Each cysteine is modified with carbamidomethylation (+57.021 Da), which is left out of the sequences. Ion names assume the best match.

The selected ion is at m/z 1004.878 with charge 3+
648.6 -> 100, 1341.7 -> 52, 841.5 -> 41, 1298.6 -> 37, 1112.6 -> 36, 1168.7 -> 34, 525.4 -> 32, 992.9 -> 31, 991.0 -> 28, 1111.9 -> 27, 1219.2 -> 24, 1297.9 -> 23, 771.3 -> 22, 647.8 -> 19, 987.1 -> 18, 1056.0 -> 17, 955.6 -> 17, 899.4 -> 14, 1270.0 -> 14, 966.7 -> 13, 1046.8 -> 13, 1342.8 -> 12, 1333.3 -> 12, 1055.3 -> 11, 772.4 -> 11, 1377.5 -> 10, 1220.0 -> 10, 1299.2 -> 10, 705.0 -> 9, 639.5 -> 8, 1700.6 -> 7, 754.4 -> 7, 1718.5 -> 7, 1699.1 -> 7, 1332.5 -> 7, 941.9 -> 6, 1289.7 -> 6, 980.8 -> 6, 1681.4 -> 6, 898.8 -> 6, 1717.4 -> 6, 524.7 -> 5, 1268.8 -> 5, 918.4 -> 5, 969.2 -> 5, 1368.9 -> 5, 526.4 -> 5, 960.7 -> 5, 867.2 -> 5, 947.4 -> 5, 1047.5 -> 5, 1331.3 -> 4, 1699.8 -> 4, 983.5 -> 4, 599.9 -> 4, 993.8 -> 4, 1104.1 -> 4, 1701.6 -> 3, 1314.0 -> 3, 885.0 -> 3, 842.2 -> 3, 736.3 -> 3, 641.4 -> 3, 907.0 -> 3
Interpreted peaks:
m/z 525.4: y4
m/z 526.4: y4 iso1
m/z 648.6: y11++
m/z 705.0: y12++
m/z 841.5: y14++
m/z 955.6: y16++
m/z 966.7: y27+++
m/z 983.5: y8-NH3
m/z 991.0: y17++
m/z 1046.8: y18-H2O++
m/z 1056.0: y18++
m/z 1112.6: y19++
m/z 1168.7: y20++
m/z 1219.2: y21++
m/z 1270.0: y22++
m/z 1298.6: y23++
m/z 1341.7: y24++
m/z 1377.5: y25++
m/z 1699.8: b17-H2O
Top hit: DGSASGTTLLEALDCILPPTR(+6)PTDK(+6)PLR(+6)
Assignment confidence: 0.99
Mods: a heavy SILAC label on R21, a heavy SILAC label on K25 and a heavy SILAC label on R28
Theoretical neutral mass: 3011.6096 Da
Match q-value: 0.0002
Protein match: Elongation factor 1-alpha 1 (Eef1a1, P10126)
Organism: Mus musculus
Residues whose order the peaks leave open: G2-S3, L13-D14, C15-I16, P18-D24, K25-R28

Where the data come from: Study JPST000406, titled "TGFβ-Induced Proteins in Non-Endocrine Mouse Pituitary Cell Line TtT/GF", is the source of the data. Sample species: Mus musculus. Enzyme: trypsin. MS/MS acquired on LTQ Orbitrap. Low-resolution MS/MS; allow 0.5 m/z on fragment masses.